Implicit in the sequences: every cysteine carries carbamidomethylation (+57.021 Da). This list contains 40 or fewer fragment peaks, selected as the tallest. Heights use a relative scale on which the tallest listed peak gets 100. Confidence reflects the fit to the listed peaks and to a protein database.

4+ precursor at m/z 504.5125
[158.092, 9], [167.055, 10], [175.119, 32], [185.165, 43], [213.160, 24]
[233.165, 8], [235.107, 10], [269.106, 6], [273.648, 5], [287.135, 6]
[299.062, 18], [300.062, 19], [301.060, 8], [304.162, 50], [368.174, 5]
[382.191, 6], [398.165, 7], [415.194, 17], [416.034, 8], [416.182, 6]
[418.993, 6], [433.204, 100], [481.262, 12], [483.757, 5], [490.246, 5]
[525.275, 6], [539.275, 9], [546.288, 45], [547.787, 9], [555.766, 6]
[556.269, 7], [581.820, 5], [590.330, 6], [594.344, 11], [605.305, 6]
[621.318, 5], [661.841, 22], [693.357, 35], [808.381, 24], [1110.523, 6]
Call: IVMHIKEDQIDFLEER 0.99
Modifications: none | Chemical formula: C89H143N23O28S | Share of listed intensity explained: 77% | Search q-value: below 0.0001 | Species: Caenorhabditis elegans | Residues the ladder does not order: I1-V2, M3-H4, K6-D8
Labelled peaks:
mz,ion
433.20,y(3)
304.16,y(2)
546.29,y(4)
185.17,a(2)
693.36,y(5)
175.12,y(1)
808.38,y(6)
213.16,b(2)
661.84,b(11)++
415.19,y(3)-H2O
481.26,b(4)
594.34,b(5)
539.28,b(9)-NH3++
547.79,b(9)++
158.09,y(1)-NH3
269.11,int(MH)
416.18,y(3)-NH3
382.19,int(MHI)
287.14,y(2)-NH3
273.65,y(4)++
483.76,b(8)++
368.17,int(VMH)

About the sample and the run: This one is from Caenorhabditis elegans. Sample conditions: material: whole animals, neuronal proteins labelled by TurboID; genotype: pan-neuronal pkc-1(A160E) gain of function; pan-neuronal TurboID; time: young adult; extract: streptavidin-enriched proteins, total peptides. Proteins were digested with trypsin. The fragmentation method was HCD, and the measurements were made on Q Exactive HF.